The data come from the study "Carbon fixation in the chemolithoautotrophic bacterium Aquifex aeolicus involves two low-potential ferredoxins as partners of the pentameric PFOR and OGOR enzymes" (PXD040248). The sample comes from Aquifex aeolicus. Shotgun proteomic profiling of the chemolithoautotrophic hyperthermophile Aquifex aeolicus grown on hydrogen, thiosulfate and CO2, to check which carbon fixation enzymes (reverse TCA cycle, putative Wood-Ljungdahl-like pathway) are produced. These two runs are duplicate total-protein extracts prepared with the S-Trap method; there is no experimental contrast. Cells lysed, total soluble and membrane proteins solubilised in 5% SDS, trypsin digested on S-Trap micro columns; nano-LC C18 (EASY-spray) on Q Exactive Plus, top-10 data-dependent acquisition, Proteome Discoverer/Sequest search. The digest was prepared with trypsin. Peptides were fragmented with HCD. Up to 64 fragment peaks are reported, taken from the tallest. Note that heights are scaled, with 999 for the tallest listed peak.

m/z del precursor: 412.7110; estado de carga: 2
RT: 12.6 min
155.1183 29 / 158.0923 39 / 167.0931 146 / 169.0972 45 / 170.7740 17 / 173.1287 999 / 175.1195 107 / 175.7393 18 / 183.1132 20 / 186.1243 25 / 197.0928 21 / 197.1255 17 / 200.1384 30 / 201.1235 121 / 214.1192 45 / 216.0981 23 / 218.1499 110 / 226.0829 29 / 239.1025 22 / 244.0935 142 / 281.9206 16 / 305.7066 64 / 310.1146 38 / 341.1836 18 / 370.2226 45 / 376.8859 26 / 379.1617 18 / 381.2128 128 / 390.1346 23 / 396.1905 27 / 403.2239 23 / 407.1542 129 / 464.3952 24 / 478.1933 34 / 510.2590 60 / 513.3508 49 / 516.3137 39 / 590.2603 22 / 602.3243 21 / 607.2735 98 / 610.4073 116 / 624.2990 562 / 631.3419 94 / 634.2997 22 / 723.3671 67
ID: TVNEYAK (prob. 99%)
Modifications: none | Elemental formula: C36H57N9O13 | Precursor mass error: -0.2 ppm | Share of listed intensity explained: 70% | Bond coverage: 5 of 6 | Protein match: DUF505 domain-containing protein (aq_752, O66955) | Protein positions: 134-140 | Organism: Aquifex aeolicus | Precursor neutral mass: 823.407 Da | Order taken from the database: A6-K7
What each peak is:
218.1499	y2
381.2128	y3
510.2590	y4
624.2990	y5
723.3671	y6
201.1235	b2
607.2735	b5
200.1384	y2-H2O
183.1132	b2-H2O
173.1287	a2
186.1243	internal VN-CO
214.1192	internal VN
216.0981	internal NE-CO
226.0829	internal NE-H2O
244.0935	internal NE
407.1542	internal NEY
478.1933	internal NEYA